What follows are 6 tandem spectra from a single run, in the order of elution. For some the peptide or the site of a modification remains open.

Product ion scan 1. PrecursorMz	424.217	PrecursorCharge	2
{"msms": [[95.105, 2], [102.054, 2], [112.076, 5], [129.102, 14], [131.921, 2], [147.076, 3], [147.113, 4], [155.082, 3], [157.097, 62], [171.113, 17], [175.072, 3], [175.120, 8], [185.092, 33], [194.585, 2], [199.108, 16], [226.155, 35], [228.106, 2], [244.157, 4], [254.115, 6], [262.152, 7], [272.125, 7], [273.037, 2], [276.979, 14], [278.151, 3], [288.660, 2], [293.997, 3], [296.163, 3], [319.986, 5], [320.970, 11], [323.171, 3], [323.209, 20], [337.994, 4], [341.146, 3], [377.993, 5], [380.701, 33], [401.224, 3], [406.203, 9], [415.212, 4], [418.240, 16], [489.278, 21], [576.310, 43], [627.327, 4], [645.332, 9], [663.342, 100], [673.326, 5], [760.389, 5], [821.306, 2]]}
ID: SPSSAK(+27.99)SR
Match probability: 0.90
Cleavages seen: 7 of 7
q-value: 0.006
Protein: Microtubule-associated protein tau (MAPT, P10636)
Protein's organism: Homo sapiens
Ion assignments: {"y1": 175.120, "y2": 262.152, "y3": 418.240, "y4": 489.278, "y5": 576.310, "y5 2+": 288.660, "y6": 663.342, "y7": 760.389, "y7 2+": 380.701, "b2": 185.092, "b3": 272.125, "b7": 673.326, "y6-H2O": 645.332, "y6-H2O 2+": 323.171, "b3-H2O": 254.115, "b4-H2O": 341.146, "a2": 157.097, "precursor-H2O 2+": 415.212, "internal SS-CO": 147.076, "internal SS": 175.072}

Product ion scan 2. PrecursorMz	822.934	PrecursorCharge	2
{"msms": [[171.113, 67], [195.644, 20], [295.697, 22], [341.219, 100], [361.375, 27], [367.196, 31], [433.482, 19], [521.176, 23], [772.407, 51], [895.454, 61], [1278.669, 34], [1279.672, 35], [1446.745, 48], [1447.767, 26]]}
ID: TPPAPK(+57.02)TPPSSGEPPK
Match probability: 0.40
Ion assignments: {"y3": 341.219, "y9": 895.454, "y12": 1278.669, "y14": 1446.745, "y15 2+": 772.407, "b4": 367.196, "a2": 171.113, "y12 13C": 1279.672}

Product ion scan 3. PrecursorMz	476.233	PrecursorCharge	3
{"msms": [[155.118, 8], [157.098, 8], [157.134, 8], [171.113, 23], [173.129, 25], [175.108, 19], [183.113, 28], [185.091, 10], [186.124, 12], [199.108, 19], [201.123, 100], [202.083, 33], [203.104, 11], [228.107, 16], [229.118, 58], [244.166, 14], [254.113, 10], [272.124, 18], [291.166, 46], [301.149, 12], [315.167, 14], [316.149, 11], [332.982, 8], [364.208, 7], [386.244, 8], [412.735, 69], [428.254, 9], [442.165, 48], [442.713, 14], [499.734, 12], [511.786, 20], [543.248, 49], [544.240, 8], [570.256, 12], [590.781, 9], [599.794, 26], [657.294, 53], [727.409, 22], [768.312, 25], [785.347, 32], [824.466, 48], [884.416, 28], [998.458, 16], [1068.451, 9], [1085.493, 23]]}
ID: LDLSNVQSKC(+47.98)GSK
Match probability: 0.90
Cleavages seen: 9 of 12
Protein: Microtubule-associated protein tau (MAPT, P10636)
Protein's organism: Homo sapiens
Ion assignments: {"y3": 291.166, "y4": 442.165, "y5": 570.256, "y6": 657.294, "y7": 785.347, "y8": 884.416, "y8 2+": 442.713, "y9": 998.458, "y9 2+": 499.734, "y10": 1085.493, "y10 2+": 543.248, "y11 2+": 599.794, "b2": 229.118, "y7-NH3": 768.312, "y10-NH3": 1068.451, "y11-H2O 2+": 590.781, "a2": 201.123, "internal SN": 202.083, "internal SNV": 301.149, "internal LSN": 315.167, "internal DLS": 316.149}

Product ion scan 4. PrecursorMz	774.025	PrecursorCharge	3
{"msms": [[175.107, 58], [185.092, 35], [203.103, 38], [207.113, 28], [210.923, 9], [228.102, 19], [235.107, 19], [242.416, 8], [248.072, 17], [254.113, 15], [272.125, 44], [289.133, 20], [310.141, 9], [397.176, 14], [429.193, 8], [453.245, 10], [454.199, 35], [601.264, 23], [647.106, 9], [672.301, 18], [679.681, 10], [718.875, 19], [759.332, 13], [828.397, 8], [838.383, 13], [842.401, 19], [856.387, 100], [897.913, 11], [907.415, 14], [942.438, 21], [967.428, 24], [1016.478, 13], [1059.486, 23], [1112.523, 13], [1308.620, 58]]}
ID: TTSFAESC(+57.02)KPVQQPSAFGSM(+31.99)K
Match probability: 0.90
Cleavages seen: 13 of 20
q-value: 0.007
Protein: Glycogen synthase kinase-3 beta (GSK3B, P49841)
Protein's organism: Homo sapiens
Ion assignments: {"y2": 310.141, "y3": 397.176, "y4": 454.199, "y5": 601.264, "y6": 672.301, "y7": 759.332, "y8": 856.387, "y10": 1112.523, "y12": 1308.620, "y13 2+": 718.875, "y15 2+": 842.401, "y17 2+": 942.438, "y19 2+": 1059.486, "b2": 203.103, "y8-H2O": 838.383, "y9-NH3": 967.428, "y16-H2O 2+": 897.913, "b2-H2O": 185.092, "b3-H2O": 272.125, "a2": 175.107, "internal SF-CO": 207.113, "internal SF": 235.107, "internal SC(+57.02)": 248.072, "internal C(+57.02)K": 289.133, "internal PVQQ": 453.245}

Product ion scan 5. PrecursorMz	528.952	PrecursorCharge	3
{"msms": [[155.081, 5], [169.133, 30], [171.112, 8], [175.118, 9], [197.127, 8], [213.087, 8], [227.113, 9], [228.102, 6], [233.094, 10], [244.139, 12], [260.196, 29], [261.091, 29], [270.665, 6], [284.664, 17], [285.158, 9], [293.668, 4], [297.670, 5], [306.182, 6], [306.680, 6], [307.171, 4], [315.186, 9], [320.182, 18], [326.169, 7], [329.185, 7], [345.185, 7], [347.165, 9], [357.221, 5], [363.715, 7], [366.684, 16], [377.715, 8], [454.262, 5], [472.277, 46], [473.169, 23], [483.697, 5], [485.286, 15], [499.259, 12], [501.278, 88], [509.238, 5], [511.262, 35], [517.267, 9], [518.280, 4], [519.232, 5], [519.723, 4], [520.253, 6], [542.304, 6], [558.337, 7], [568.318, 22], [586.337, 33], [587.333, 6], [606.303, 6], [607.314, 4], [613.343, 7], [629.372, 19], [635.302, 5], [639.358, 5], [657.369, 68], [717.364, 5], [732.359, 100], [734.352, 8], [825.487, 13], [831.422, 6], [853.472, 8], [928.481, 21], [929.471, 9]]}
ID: SRLQTAPVPM(+31.99)PDLK
Match probability: 0.90
Cleavages seen: 10 of 13
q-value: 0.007
Protein: Microtubule-associated protein tau (MAPT, P10636)
Protein's organism: Homo sapiens
Ion assignments: {"y2": 260.196, "y4": 472.277, "y5": 635.302, "y6": 732.359, "y6 2+": 366.684, "y7": 831.422, "y8": 928.481, "b2": 244.139, "b3": 357.221, "b4": 485.286, "b5": 586.337, "b5 2+": 293.668, "b6": 657.369, "b6 2+": 329.185, "b7 2+": 377.715, "b8": 853.472, "y4-H2O": 454.262, "y11-NH3 2+": 606.303, "b2-NH3": 227.113, "b5-H2O": 568.318, "b5-H2O 2+": 284.664, "b5-NH3 2+": 285.158, "b6-H2O": 639.358, "b6-H2O 2+": 320.182, "a5": 558.337, "a6": 629.372, "a8": 825.487, "internal PV-CO": 169.133, "internal PV": 197.127, "internal PD": 213.087, "internal PM(+31.99)-CO": 233.094, "internal PM(+31.99)": 261.091, "internal PDL": 326.169, "internal PM(+31.99)PD": 473.169}

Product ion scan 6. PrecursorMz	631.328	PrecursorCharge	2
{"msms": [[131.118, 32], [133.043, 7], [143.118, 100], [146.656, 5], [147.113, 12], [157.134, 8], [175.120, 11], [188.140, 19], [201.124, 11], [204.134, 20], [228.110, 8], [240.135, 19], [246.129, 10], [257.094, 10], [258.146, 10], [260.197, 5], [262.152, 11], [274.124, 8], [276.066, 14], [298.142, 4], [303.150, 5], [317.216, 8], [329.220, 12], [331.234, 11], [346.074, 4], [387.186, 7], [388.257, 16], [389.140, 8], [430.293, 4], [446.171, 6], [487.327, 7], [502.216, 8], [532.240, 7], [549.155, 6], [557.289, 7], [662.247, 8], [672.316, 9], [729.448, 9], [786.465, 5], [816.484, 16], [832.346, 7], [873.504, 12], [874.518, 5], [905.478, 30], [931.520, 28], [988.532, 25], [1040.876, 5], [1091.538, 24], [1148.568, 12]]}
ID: LC(+57.02)D(+57.02)SGELVAIK
Match probability: 0.50
Runners-up: LC(+57.02)DSGELVAIK(+57.02), 0.15
Ion assignments, assuming the first: {"y1": 147.113, "y2": 260.197, "y3": 331.234, "y7": 729.448, "y8": 816.484, "y9": 988.532, "y10": 1148.568, "b2": 274.124, "b3": 446.171, "b7": 832.346, "a2": 246.129, "imm(C(cam))": 133.043}

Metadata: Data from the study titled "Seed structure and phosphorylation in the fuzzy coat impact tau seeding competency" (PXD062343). Source organism: Homo sapiens. The study asks how tau filament core structure and phosphorylation of the disordered fuzzy coat affect tau seeding in primary neurons and mice. For the proteomics part, tau was phosphorylated in vitro with single kinases (CK1 delta, GSK3 beta, SAPK4) or a combination of all three. Excised gel bands were analysed by LC-MS/MS to map phosphorylation sites against untreated tau, with one run per treatment. In vitro kinase reaction (2.5 h, 30 °C); SDS-PAGE band excised, reduced, alkylated, in-gel trypsin digest; nano C18 LC (30 min gradient) on Orbitrap Exploris 480, DDA with HCD; phosphosite search with Proteome Discoverer. Sample details: treatment: GSK3 beta kinase. Protein digestion was performed with trypsin. Tandem mass spectra were obtained on Orbitrap Exploris 480 by means of HCD fragmentation.